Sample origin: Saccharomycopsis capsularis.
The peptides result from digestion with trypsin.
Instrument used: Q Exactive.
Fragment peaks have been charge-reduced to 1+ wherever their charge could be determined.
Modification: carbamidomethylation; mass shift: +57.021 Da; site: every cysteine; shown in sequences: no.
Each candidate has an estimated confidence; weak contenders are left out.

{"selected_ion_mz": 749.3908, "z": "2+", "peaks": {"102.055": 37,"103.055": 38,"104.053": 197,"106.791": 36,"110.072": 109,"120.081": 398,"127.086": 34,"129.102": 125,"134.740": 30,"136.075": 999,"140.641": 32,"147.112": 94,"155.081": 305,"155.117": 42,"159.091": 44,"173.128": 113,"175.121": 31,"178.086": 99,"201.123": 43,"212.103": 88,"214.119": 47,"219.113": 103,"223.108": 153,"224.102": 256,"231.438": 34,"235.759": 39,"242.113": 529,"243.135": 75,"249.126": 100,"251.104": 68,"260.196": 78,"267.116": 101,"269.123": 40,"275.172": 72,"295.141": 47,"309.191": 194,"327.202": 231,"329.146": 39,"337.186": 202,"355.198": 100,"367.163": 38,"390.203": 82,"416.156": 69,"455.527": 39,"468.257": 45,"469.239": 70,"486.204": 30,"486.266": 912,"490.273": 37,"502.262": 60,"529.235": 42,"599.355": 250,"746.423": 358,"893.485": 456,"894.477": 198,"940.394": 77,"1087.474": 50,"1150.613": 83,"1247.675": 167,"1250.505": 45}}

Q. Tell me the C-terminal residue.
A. Lysine, symbol K.

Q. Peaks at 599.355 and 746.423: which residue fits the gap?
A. Subtraction gives 147.068, which matches the residue mass of phenylalanine (F) (147.068).

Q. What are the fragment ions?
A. [(120.081, "F immonium"), (127.086, "internal PG-CO"), (129.102, "y1-H2O"), (136.075, "Y immonium"), (147.112, "y1"), (155.081, "internal PG"), (201.123, "y2-NH3"), (212.103, "internal PN"), (223.108, "a2"), (224.102, "internal SPG-H2O"), (242.113, "internal SPG"), (251.104, "b2"), (269.123, "internal PNG"), (275.172, "y3"), (295.141, "internal FF"), (329.146, "internal SPGS"), (355.198, "internal PGSI"), (469.239, "y5-NH3"), (486.266, "y5"), (502.262, "internal PGSIF"), (599.355, "y6"), (746.423, "y7"), (893.485, "y8"), (1150.613, "y11"), (1247.675, "y12")]

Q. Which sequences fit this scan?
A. YSPGSIFFLPNGAK
Estimated confidence: almost certain, 99%
Other candidates: none

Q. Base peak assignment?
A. Identity of m/z 136.075: Y immonium - the immonium ion of tyrosine.

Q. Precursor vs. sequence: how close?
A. Calculation gives m/z 749.3905, hence an error of +0.5 ppm.

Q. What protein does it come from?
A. threonine--tRNA ligase (DASC09_060890, A0AAV5QXB7, Saccharomycopsis crataegensis), residues 74 to 87.

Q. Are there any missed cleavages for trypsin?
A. Zero.